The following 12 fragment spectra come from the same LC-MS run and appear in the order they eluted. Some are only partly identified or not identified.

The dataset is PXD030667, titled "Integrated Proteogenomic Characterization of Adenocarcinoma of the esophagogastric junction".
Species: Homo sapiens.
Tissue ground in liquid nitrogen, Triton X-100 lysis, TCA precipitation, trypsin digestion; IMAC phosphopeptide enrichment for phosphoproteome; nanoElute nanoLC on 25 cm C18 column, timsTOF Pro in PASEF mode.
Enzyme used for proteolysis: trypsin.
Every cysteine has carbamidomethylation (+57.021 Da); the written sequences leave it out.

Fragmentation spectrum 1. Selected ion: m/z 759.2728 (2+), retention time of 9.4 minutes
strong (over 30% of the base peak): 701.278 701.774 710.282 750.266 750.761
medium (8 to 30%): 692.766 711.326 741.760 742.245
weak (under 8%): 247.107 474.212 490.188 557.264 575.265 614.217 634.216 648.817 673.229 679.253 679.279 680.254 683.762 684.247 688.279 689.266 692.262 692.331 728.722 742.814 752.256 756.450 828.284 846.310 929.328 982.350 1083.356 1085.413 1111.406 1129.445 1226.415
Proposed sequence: QYDEDGHTS[+79.9663]EEK (strong)
Elemental formula: C58H85N16O30P; Calculated mass: 1516.5355 Da
Labelled peaks:
- y8, 982.35
- y9, 1111.41
- y10, 1226.42
- y4-H3PO4, 474.21
- y5-H3PO4, 575.27
- b7-NH3, 828.28
- b8-NH3, 929.33
- prec-H3PO4(2+), 710.28
- prec-H2O(2+), 750.27
- prec-NH3(2+), 750.76

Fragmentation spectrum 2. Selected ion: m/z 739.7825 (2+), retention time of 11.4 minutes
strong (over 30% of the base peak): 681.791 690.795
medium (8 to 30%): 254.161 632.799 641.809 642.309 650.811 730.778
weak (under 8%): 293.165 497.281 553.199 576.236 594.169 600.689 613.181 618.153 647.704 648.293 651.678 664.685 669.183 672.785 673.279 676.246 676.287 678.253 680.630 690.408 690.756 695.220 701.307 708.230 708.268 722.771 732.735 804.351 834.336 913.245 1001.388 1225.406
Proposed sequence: RPGS[+79.9663]VSS[+79.9663]TDQER (weak) or RPGSVS[+79.9663]S[+79.9663]TDQER (very weak) or RPGS[+79.9663]VS[+79.9663]STDQER (very weak)
Positional isomers that this scan does not fully resolve.
Labelled peaks, taking the likeliest candidate:
- y5, 648.29
- y8, 1001.39
- y10, 1225.41
- b2, 254.16
- y7-H3PO4, 804.35
- b8-H3PO4, 834.34
- prec-H3PO4(2+), 690.80
- prec-H2O(2+), 730.78

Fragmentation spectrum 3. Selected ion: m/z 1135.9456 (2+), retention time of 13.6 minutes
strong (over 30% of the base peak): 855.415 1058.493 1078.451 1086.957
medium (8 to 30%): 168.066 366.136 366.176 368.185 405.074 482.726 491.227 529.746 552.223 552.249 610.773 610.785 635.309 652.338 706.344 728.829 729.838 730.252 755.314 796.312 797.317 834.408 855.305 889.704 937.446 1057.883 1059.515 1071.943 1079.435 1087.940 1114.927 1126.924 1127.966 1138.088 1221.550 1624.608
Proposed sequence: HLDGEEDGSS[+79.9663]DQSQASGTTGGR (weak) or HLDGEEDGSSDQS[+79.9663]QASGTTGGR (very weak) or HLDGEEDGS[+79.9663]SDQSQASGTTGGR (very weak)
Positional isomers that this scan does not fully resolve.
Labelled peaks, taking the likeliest candidate:
- y7, 635.31
- y8, 706.34
- y9, 834.41
- b3, 366.18
- b5, 552.25
- b7, 796.31
- prec-H3PO4(2+), 1086.96
- prec-H2O(2+), 1126.92

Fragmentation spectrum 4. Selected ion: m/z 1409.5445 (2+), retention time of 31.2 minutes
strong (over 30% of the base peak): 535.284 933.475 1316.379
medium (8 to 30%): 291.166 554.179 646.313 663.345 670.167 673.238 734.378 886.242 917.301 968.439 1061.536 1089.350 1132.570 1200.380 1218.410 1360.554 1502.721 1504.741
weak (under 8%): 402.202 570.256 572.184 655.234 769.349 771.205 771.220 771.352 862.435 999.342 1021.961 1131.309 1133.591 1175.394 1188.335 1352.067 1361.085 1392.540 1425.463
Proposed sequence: SGDS[+79.9663]DQTDEDGEPGSEAQAQAQPFGSK (weak) or S[+79.9663]GDSDQTDEDGEPGSEAQAQAQPFGSK (weak)
Positional isomers that this scan does not fully resolve.
Labelled peaks, taking the likeliest candidate:
- y3, 291.17
- y5, 535.28
- y6, 663.35
- y7, 734.38
- y8, 862.44
- y9, 933.48
- y10, 1061.54
- y11, 1132.57
- y15, 1502.72
- b6, 670.17
- b7, 771.22
- b8, 886.24
- b12, 1316.38
- y6-NH3, 646.31
- b6-H3PO4, 572.18
- b7-H3PO4, 673.24
- b9-H3PO4, 917.30
- b11-H3PO4, 1089.35
- b12-H3PO4, 1218.41
- prec-H3PO4(2+), 1360.55

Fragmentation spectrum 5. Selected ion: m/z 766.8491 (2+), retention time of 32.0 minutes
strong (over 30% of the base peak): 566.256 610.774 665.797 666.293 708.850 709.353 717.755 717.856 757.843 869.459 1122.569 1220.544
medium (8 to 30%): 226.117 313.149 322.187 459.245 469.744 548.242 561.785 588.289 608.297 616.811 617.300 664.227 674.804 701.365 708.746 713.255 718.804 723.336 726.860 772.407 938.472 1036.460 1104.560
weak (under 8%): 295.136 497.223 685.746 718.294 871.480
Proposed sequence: SPQPSS[+79.9663]PALEHFR (very strong)
Elemental formula: C64H98N19O23P; Calculated mass: 1531.6821 Da
Labelled peaks:
- y2, 322.19
- y3, 459.25
- y4, 588.29
- y5, 701.37
- y6, 772.41
- y7, 869.46
- y8, 1036.46
- y10, 1220.54
- y10(2+), 610.77
- y11(2+), 674.80
- y12(2+), 723.34
- b3, 313.15
- b6, 664.23
- y8-H3PO4, 938.47
- y8-H3PO4(2+), 469.74
- y10-H3PO4, 1122.57
- y10-H3PO4(2+), 561.79
- y11-H2O(2+), 665.80
- y11-NH3(2+), 666.29
- b3-H2O, 295.14
- b6-H3PO4, 566.26
- prec-H3PO4(2+), 717.86
- prec-H2O(2+), 757.84
- internal PQ, 226.12

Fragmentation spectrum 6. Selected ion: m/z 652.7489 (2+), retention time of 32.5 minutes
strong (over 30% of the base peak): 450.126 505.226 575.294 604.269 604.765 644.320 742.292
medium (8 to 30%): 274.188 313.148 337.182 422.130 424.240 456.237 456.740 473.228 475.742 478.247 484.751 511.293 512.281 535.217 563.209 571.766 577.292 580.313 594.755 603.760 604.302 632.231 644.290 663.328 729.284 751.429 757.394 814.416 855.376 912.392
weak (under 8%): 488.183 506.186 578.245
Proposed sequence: DSVTCS[+79.9663]PGM[+15.9949]VR (strong)
Elemental formula: C47H82N15O22PS2; Calculated mass: 1303.4938 Da
Labelled peaks:
- y2, 274.19
- y4, 478.25
- y5, 575.29
- y6, 742.29
- b5, 563.21
- y5-CH4SO, 511.29
- y6-H3PO4, 644.32
- b6-H3PO4, 632.23
- b7-H3PO4, 729.28
- a5, 535.22
- prec-H3PO4(2+), 603.76

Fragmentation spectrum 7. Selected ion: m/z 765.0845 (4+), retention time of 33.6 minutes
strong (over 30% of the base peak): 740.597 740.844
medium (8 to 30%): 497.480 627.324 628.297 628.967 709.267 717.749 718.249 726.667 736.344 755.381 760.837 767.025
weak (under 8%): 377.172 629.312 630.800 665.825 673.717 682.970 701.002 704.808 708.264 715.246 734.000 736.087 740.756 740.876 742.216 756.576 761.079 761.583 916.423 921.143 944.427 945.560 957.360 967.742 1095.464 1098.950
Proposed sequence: LESY[+79.9663]RPDTDLSREDTGCNLQHISDR (very weak) or LES[+79.9663]YRPDTDLSREDTGCNLQHISDR (very weak) or LESYRPDT[+79.9663]DLSREDTGCNLQHISDR (very weak)
Positional isomers that this scan does not fully resolve.
Labelled peaks, taking the likeliest candidate:
- y3, 377.17
- y5, 627.32
- y6, 755.38
- b18(2+), 1095.46
- prec-H3PO4(4+), 740.60
- prec-NH3(4+), 760.84
- prec-H3PO4(4+)+i, 740.84

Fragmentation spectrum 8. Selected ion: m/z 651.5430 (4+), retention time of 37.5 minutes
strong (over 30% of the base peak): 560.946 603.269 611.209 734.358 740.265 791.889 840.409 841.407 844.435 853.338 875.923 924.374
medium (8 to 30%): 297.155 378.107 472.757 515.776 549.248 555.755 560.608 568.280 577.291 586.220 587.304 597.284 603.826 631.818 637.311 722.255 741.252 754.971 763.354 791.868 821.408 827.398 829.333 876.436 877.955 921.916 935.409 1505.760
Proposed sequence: ARS[+79.9663]SEELAPPRPPGPCSFQHFR (weak) or ARSS[+79.9663]EELAPPRPPGPCSFQHFR (weak)
Positional isomers that this scan does not fully resolve.
Labelled peaks, taking the likeliest candidate:
- y4, 587.30
- y6, 821.41
- y13(2+), 791.89
- y14(2+), 840.41
- y14(3+), 560.61
- y15(2+), 875.92
- b5, 611.21
- b6, 740.27
- b7, 853.34
- b8, 924.37
- b14(2+), 763.35
- b17(2+), 935.41
- y12-H2O(2+), 734.36
- b3-NH3, 378.11
- b6-H2O, 722.26

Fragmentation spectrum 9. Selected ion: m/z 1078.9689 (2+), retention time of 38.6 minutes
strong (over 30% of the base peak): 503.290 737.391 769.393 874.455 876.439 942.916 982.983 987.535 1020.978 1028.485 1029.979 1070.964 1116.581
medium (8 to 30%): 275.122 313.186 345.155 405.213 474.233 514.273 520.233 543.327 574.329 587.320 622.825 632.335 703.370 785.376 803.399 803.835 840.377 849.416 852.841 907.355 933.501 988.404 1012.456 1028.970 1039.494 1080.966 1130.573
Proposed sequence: SWAQGSS[+79.9663]EQELHYASLQR (weak) or SWAQGS[+79.9663]SEQELHYASLQR (very weak) or S[+79.9663]WAQGSSEQELHYASLQR (very weak)
Positional isomers that this scan does not fully resolve.
Labelled peaks, taking the likeliest candidate:
- y4, 503.29
- y5, 574.33
- y6, 737.39
- y7, 874.46
- y8, 987.54
- y9, 1116.58
- y10(2+), 622.83
- b3, 345.16
- b17-H3PO4(2+), 942.92
- prec-H3PO4(2+), 1029.98

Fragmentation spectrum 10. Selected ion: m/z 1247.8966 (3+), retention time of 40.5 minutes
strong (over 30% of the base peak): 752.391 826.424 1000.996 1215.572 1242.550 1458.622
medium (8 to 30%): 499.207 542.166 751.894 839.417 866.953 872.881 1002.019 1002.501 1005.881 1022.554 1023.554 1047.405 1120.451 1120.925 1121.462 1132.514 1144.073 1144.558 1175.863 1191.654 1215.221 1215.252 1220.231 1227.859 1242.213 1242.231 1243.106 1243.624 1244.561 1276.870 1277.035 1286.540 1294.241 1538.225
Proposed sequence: unassigned

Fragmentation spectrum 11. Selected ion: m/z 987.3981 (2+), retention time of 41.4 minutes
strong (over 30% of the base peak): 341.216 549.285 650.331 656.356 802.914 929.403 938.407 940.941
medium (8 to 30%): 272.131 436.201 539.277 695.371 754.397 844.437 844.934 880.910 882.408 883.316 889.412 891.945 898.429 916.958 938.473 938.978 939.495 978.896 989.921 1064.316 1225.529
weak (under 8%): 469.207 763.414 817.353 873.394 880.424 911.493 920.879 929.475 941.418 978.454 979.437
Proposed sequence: RDS[+79.9663]QSS[+79.9663]NEFLTISDSK (very weak) or RDS[+79.9663]QS[+79.9663]SNEFLTISDSK (very weak) or RDSQS[+79.9663]S[+79.9663]NEFLTISDSK (very weak)
Positional isomers that this scan does not fully resolve.
Labelled peaks, taking the likeliest candidate:
- y4, 436.20
- y5, 549.29
- y6, 650.33
- y7, 763.41
- b2, 272.13
- prec-H3PO4(2+), 938.41

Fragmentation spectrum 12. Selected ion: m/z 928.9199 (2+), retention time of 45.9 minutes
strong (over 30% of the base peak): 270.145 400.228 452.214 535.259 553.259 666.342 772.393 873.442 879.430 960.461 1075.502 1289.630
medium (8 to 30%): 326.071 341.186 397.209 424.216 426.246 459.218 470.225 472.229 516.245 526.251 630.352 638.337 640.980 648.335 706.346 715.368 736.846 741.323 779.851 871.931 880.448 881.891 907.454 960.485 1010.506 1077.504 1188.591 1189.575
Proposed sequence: SS[+79.9663]LAETLDSTGSLDPQR (weak) or S[+79.9663]SLAETLDSTGSLDPQR (weak)
Positional isomers that this scan does not fully resolve.
Labelled peaks, taking the likeliest candidate:
- y3, 400.23
- y6, 715.37
- y7, 772.39
- y8, 873.44
- y9, 960.49
- y10, 1075.50
- y11, 1188.59
- y12, 1289.63
- y9-NH3(2+), 472.23
- y14-NH3(2+), 736.85
- b3-H3PO4, 270.15
- b4-H3PO4, 341.19
- b5-H3PO4, 470.23